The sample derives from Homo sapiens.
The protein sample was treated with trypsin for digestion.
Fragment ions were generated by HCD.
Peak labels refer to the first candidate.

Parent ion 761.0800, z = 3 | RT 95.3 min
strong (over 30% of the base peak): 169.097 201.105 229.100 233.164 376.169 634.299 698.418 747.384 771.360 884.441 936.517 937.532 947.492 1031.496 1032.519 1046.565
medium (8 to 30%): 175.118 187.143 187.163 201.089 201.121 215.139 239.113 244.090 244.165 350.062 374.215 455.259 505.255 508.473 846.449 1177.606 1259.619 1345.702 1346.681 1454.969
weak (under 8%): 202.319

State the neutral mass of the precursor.
Taking the proton mass 1.00728 off the m/z and then multiplying by 3 gives 2280.218 Da.

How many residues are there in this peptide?
Its length is 21 residues.

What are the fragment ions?
y1 175.118 | y4 374.215 | y5 505.255 | y6 634.299 | y7 747.384 | y8 846.449 | y9 947.492 | y10 1046.565 | y11 1177.606 | y13 1345.702 | b2 201.121 | b6 698.418 | b8 936.517 | PA internal 169.097 | TL-CO internal 187.143 | TL internal 215.139 | TH internal 239.113

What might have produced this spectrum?
VTLRLDTHPAMVTVLEMGAAR
Posterior probability: 0.99

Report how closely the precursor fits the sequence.
Theoretical m/z = 761.0767, thus error = +4.3 ppm.

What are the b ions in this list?
b2, b6 and b8.